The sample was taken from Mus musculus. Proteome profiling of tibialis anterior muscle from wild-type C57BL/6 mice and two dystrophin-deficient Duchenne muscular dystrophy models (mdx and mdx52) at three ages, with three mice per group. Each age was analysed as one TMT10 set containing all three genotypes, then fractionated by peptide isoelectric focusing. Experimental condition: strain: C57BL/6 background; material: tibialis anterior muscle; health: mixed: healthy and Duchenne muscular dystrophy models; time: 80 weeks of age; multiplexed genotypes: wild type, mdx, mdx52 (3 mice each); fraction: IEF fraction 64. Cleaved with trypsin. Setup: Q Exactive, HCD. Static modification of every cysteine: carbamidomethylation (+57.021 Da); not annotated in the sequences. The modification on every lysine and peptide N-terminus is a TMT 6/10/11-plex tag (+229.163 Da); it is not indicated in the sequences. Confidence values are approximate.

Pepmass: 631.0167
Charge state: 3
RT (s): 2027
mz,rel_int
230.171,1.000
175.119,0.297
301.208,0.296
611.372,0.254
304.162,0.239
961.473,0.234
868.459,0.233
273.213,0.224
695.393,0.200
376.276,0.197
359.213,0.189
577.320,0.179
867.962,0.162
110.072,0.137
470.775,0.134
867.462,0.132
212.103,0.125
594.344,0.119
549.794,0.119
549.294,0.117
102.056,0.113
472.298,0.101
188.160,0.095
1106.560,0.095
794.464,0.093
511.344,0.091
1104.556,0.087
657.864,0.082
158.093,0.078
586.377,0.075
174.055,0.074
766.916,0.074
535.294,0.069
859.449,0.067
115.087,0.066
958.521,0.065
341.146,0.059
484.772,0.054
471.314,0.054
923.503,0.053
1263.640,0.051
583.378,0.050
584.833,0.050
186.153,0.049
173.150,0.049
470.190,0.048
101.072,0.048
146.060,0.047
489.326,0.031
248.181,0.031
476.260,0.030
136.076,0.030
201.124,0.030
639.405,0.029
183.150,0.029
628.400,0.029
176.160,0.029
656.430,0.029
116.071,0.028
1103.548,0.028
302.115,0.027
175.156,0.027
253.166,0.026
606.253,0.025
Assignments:
ion	m/z
y1	376.276
y2	594.344
y3	695.393
y4	794.464
y5	923.503
y8	1263.640
y10²⁺	766.916
b1	359.213
b2	472.298
b3	628.400
b6²⁺	484.772
b7²⁺	549.294
y2-NH3	577.320
b3-NH3	611.372
b6-NH3²⁺	476.260
int(PNE)	341.146
int(PNEE)	470.190
imm(E)	102.056
intact tag	230.171
b7²⁺ M+1	549.794
What it could be:
1) ELRPNEEVTW(diox)K (confidence 90%)
Modified residues: dioxidation on W10; Monoisotopic mass: 1890.0253 Da; Error: +1.6 ppm; Explained intensity: 44%; Backbone bonds with an ion: 8 of 10; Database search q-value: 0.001; Protein: NADH dehydrogenase [ubiquinone] 1 beta subcomplex subunit 1 (Ndufb1, P0DN34); Taxon: Mus musculus; Neutral mass: 1890.028 Da